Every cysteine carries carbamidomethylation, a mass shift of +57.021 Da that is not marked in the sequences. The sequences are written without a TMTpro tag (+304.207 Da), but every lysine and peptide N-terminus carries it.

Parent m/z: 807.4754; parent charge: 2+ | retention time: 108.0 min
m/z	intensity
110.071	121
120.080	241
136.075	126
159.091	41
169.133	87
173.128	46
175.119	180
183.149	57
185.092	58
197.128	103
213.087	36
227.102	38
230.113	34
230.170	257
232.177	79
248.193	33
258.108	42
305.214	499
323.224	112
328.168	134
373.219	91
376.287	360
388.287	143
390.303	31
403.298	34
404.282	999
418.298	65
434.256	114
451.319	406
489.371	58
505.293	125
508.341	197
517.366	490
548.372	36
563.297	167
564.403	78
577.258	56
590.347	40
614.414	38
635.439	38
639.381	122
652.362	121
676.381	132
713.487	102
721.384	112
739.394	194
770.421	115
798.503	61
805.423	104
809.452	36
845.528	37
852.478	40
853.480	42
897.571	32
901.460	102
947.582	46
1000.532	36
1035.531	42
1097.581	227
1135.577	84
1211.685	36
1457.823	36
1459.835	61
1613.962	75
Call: VIPVMMMGK
Confidence: 99%
Theoretical neutral mass: 1612.9364 Da
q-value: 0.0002
Protein's organism: Mus musculus
Observed mass: 1612.936 Da
Peak labels: 169.133 (int(PV-CO)), 197.128 (int(PV)), 305.214 (intact tag), 328.168 (int(PVM)), 376.287 (a1), 404.282 (b1), 451.319 (y1), 489.371 (a2), 508.341 (y2), 517.366 (b2), 614.414 (b3), 639.381 (y3), 713.487 (b4), 770.421 (y4), 901.460 (y5), 1000.532 (y6), 1097.581 (y7)

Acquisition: The analysed material came from Mus musculus. Sample conditions: material: chondrocytes; extract: total protein (unenriched); fraction: 05. Protein digestion was performed with trypsin. Run on Orbitrap Fusion Lumos.